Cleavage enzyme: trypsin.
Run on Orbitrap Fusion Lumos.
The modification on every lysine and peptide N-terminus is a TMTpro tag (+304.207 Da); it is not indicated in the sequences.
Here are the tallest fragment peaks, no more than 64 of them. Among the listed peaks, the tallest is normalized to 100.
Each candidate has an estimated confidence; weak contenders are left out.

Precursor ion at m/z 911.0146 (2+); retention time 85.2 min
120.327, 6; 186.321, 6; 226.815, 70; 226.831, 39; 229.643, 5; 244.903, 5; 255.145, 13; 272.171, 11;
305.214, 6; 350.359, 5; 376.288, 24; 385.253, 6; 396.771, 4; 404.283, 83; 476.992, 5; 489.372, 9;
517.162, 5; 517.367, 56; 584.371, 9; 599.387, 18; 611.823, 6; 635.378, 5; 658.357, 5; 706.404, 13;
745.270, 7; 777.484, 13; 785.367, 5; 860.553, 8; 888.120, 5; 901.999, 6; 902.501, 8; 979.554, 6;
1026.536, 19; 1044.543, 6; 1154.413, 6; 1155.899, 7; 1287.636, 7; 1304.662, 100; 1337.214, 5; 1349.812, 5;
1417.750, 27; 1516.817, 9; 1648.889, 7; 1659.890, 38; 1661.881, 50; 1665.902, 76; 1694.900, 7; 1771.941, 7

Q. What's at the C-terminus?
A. Arginine [R].

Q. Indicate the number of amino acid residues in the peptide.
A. 12 residues in total.

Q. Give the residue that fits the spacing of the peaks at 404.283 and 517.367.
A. A residue mass of 113.084, that of leucine or isoleucine (L/I), matches the observed gap of 113.084.

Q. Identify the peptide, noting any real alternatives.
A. VIPYW(ox)NETILPR
Conf.: 0.90

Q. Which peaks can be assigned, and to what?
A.
ion	m/z
y2 +PR	272.171
y3 +L	385.253
y5 +TI	599.387
y8 +W(ox)NE	1044.543
y10 +PY	1304.662
y11 +I	1417.750
b1 +V	404.283
b2 +I	517.367
b4 +PY	777.484
b5 +W(ox)	979.554
y2-NH3	255.145
y8-H2O	1026.536
y10-NH3	1287.636
a1	376.288
a2	489.372
prec-H2O++	901.999
prec-NH3++	902.501
whole tag	305.214

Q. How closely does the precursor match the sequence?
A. The theoretical m/z is 911.0151, which gives an error of -0.6 ppm.

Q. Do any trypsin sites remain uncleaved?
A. Zero.